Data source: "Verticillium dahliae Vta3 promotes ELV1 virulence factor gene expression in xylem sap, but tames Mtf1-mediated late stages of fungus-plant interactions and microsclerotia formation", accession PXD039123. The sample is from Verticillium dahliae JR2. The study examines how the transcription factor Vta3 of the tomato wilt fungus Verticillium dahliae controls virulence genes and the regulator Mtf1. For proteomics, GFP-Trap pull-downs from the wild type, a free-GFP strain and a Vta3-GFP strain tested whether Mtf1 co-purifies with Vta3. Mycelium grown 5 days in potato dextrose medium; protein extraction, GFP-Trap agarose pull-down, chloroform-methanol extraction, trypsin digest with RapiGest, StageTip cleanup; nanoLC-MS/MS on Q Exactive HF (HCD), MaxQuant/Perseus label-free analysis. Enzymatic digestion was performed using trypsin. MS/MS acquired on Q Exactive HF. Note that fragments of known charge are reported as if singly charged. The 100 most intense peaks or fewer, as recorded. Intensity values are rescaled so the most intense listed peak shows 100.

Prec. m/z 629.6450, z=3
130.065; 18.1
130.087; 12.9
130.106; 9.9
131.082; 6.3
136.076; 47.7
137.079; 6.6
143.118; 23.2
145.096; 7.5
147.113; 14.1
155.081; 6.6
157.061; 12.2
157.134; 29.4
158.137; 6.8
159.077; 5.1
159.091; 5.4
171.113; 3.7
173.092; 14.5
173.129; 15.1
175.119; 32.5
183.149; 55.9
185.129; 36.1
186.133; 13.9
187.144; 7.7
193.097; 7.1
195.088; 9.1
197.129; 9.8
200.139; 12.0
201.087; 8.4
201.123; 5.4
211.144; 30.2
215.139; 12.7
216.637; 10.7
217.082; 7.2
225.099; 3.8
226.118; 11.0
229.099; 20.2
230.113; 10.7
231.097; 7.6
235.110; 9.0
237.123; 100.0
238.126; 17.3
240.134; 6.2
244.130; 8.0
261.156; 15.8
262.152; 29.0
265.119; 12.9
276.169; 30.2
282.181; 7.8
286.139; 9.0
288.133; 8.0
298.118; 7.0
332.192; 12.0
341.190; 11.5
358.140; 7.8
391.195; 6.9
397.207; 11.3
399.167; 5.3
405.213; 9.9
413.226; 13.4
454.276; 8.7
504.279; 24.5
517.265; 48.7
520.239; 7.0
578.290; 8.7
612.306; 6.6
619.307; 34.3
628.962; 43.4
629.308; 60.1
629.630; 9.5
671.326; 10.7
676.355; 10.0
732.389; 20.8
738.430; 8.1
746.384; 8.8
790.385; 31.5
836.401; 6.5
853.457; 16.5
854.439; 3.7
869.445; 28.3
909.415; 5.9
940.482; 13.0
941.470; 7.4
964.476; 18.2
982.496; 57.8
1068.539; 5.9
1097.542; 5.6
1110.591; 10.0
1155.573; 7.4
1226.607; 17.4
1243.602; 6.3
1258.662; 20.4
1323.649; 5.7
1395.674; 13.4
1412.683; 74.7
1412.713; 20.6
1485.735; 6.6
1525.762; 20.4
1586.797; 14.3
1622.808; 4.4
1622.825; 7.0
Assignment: TYPLADASQAHIDLESR
Estimated probability: 0.99
Alternative assignments: -
Molecular formula: C81H127N23O29
Precursor error: -2.0 ppm
Share of listed intensity explained: 35%
Bond coverage: 15 of 16
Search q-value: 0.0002
Organism: Verticillium dahliae
Observed mass: 1885.913 Da
Stretches of unproven order: T1-Y2
Ions assigned: 175.119 (y_1+); 262.152 (y_2+); 391.195 (y_3+); 504.279 (y_4+); 619.307 (y_5+); 732.389 (y_6+); 869.445 (y_7+); 940.482 (y_8+); 1068.539 (y_9+); 1155.573 (y_10+); 578.290 (y_10++); 1226.607 (y_11+); 671.326 (y_12++); 1412.683 (y_13+); 1525.762 (y_14+); 1622.808 (y_15+); 265.119 (b_2+); 244.130 (y_4-NH3++); 1323.649 (y_12-H2O+); 1395.674 (y_13-NH3+); 237.123 (a_2+); 282.181 (internal PLA); 397.207 (internal PLAD); 136.076 (Imm-Y); 137.079 (Imm-Y M+1); 238.126 (a_2+ M+1)